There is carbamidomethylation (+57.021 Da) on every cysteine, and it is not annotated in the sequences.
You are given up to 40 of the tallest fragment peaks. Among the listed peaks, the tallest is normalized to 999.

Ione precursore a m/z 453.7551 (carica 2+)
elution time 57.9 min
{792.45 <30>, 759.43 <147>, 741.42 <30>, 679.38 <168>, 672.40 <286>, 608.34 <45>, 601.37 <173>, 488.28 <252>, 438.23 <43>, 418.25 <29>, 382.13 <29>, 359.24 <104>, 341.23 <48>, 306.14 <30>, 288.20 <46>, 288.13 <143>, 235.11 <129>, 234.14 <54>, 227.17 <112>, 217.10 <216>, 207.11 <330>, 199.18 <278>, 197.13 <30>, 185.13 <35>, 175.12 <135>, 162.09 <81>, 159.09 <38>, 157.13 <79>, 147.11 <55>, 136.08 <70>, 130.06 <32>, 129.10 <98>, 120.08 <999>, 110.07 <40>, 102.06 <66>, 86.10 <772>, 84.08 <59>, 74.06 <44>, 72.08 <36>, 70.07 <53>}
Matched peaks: 175.12 = y1 +R | 288.20 = y2 +L | 359.24 = y3 +A | 488.28 = y4 +E | 601.37 = y5 +L | 672.40 = y6 +A | 759.43 = y7 +S | 235.11 = b2 +FS | 306.14 = b3 +A | 341.23 = y3-H2O | 741.42 = y7-H2O | 217.10 = b2-H2O | 288.13 = b3-H2O | 207.11 = a2 | 157.13 = int. AL-CO | 185.13 = int. AL | 86.10 = imm. L/I | 102.06 = imm. E | 120.08 = imm. F
Best candidate: FSALEALR
Estimated confidence: almost certain
Modifications: none
Elemental formula: C41H67N11O12
Error: -1.6 ppm
Bonds covered: 7 of 7
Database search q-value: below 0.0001
Source protein: AAA+ ATPase domain-containing protein (100121271, A0A7M7G5H3)
Order taken from the database: none

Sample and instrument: Origin (species): Nasonia vitripennis. Proteins were digested with trypsin. Recorded on Q Exactive HF.